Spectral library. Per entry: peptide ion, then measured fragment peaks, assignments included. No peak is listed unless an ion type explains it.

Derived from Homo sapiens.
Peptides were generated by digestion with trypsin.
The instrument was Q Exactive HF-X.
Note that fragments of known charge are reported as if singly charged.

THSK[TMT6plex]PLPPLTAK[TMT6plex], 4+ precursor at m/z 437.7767
110.072 34 imm H
145.098 7 internal TA-CO
173.093 6 internal TA
183.150 17 internal PL-CO
211.145 8 internal PL
230.171 100 intact tag
239.115 35 b2
326.147 8 b3
376.277 71 y1
390.733 17 b5++
427.289 6 internal SK[TMT6plex]-H2O
445.298 27 internal SK[TMT6plex]
447.276 67 b6++
447.314 61 y2
495.802 7 b7++
548.362 69 y3
564.347 6 internal HSK[TMT6plex]-H2O
568.405 5 internal K[TMT6plex]PL
582.358 9 internal HSK[TMT6plex]
643.436 6 y4-H2O
655.437 26 internal SK[TMT6plex]PL
661.448 7 y4
665.395 12 b4-H2O
683.406 60 b4
740.489 25 y5-H2O
837.541 24 y6-H2O
875.532 37 b6-H2O
1355.787 5 b11-NH3
Est. probability: 0.99

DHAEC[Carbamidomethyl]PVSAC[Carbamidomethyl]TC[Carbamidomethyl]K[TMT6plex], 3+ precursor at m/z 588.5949
102.055 7 imm E
110.072 20 imm H
133.043 33 imm C(cam)
159.077 6 internal SA
169.134 25 internal PV-CO
197.129 4 internal PV
225.099 6 a2
230.171 57 intact tag
234.091 4 internal C[Carbamidomethyl]T-CO
253.094 52 b2
262.086 4 internal C[Carbamidomethyl]T
266.151 10 internal PVS-H2O
284.161 7 internal PVS
306.121 7 b3-H2O
324.131 33 b3
361.118 5 internal AEC[Carbamidomethyl]
376.277 50 y1
435.164 6 b4-H2O
453.174 34 b4
536.308 64 y2
585.210 15 a5
595.195 4 b5-H2O
613.205 100 b5
637.356 47 y3
710.257 4 b6
797.387 18 y4
878.350 5 b8-H2O
896.361 5 b8
955.458 5 y6
Est. probability: 0.99

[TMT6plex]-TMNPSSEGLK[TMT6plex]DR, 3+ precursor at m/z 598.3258
102.055 8 imm E
104.053 7 imm M
112.087 11 imm R-NH3
158.093 8 y1-NH3
175.119 89 y1
230.171 100 intact tag
290.147 5 y2
303.223 11 a1
331.219 29 b1
434.265 6 a2
462.259 28 b2
548.307 14 a3
576.302 84 b3
630.378 6 y3-NH3
643.399 7 internal GLK[TMT6plex]D
742.377 5 b5-H2O
800.484 7 y5-NH3
817.511 48 y5
1016.560 5 y7-NH3
1033.486 5 b8
1033.586 6 y7
1120.617 6 y8
1200.647 5 y9-NH3
1217.672 64 y9
1331.714 19 y10
1601.815 6 b11-NH3
Est. probability: 0.99

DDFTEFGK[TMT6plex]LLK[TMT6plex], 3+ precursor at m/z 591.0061
120.081 100 imm F
203.067 9 a2
203.103 4 internal TE-CO
213.087 4 internal TE-H2O
221.129 5 internal FT-CO
230.171 48 intact tag
231.062 18 b2
231.098 5 internal TE
231.113 13 internal FT-H2O
249.124 5 internal FT
376.277 43 y1
378.130 6 b3
415.287 8 internal GK[TMT6plex]
461.168 7 b4-H2O
479.178 3 b4
480.356 4 y4++
489.361 28 y2
528.372 3 internal GK[TMT6plex]L
562.356 10 internal FGK[TMT6plex]
602.445 15 y3
691.398 4 internal EFGK[TMT6plex]
1016.725 45 y5
1163.795 52 y6
Est. probability: 0.99